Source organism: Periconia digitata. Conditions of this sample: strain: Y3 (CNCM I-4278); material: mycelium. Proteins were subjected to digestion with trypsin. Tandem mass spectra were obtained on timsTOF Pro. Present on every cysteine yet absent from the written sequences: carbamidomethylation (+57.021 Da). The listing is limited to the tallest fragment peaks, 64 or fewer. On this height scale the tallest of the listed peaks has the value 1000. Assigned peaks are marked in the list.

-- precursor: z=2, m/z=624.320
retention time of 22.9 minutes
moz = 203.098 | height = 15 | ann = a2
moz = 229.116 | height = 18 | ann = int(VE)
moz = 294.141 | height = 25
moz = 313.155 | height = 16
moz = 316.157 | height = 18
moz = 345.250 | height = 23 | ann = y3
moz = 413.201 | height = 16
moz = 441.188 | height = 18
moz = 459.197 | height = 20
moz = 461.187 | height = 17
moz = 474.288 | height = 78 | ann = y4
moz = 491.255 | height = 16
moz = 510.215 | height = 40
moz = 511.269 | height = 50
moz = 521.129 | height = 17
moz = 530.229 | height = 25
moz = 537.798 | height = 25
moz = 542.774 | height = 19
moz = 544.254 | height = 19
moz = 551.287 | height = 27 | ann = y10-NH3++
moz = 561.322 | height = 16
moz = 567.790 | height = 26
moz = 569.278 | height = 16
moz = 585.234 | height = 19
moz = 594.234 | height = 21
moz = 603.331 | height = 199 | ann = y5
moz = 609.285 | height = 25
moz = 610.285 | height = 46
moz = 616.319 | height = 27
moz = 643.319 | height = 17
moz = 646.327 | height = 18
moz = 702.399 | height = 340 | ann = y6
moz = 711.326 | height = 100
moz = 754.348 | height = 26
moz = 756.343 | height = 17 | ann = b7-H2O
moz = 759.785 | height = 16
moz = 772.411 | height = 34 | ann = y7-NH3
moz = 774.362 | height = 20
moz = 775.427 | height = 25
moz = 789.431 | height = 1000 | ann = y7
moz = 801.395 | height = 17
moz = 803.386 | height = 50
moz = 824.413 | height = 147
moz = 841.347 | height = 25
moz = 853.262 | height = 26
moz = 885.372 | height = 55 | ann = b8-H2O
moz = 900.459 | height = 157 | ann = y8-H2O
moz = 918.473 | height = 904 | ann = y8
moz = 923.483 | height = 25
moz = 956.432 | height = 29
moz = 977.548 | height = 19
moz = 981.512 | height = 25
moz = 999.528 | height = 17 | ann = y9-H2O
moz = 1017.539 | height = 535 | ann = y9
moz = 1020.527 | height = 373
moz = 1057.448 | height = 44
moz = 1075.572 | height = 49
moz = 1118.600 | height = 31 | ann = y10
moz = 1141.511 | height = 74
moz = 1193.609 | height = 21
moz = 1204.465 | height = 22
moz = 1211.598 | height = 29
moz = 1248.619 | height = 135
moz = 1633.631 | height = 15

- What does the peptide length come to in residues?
  Residues: 11.

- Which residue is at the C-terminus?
  K = lysine.

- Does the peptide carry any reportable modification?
  Nope.

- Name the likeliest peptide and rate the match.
  ETVESVEEVVK (confidence 99%)

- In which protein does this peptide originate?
  Uncharacterized protein (PDIGIT_LOCUS11207, A0A9W4UMK8), residues 1331 to 1341.

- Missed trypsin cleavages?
  Zero.

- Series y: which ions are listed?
  y3, y4, y5, y6, y7, y8, y9 and y10.

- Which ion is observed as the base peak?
  m/z 789.431 is assigned as y7, that is, the last 7 residues (SVEEVVK), charge 1+.